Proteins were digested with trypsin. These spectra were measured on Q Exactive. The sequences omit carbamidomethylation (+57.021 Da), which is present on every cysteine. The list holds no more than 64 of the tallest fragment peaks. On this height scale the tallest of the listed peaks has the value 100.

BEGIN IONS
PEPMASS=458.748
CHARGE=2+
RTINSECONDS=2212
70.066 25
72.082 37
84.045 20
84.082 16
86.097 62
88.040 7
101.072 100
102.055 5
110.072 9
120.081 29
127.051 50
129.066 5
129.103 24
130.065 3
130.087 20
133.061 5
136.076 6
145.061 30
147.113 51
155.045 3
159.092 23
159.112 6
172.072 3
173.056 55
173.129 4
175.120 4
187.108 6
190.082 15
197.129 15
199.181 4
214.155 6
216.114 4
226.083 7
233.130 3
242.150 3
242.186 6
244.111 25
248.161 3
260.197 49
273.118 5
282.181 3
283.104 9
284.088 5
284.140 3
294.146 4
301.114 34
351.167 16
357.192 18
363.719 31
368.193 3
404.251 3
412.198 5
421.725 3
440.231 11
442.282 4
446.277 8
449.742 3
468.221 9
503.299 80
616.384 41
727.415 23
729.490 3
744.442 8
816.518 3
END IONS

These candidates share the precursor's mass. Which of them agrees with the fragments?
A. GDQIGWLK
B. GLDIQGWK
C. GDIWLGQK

Answer A: GDQIGWLK. Count of matched b and y ions: 8 for A, 1 for B and 3 for C.

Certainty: 99%
What each peak is:
147.113 → y1
260.197 → y2
446.277 → y3
503.299 → y4
616.384 → y5
744.442 → y6
173.056 → b2
301.114 → b3
129.103 → y1-H2O
130.087 → y1-NH3
242.186 → y2-H2O
727.415 → y6-NH3
421.725 → y7-NH3²⁺
155.045 → b2-H2O
283.104 → b3-H2O
284.088 → b3-NH3
145.061 → a2
273.118 → a3
449.742 → parent-H2O²⁺
214.155 → int QI-CO
216.114 → int GW-CO
242.150 → int QI
244.111 → int GW
357.192 → int IGW
84.045 → immonium Q-NH3
84.082 → immonium K-NH3
86.097 → immonium L/I
88.040 → immonium D
101.072 → immonium Q
159.092 → immonium W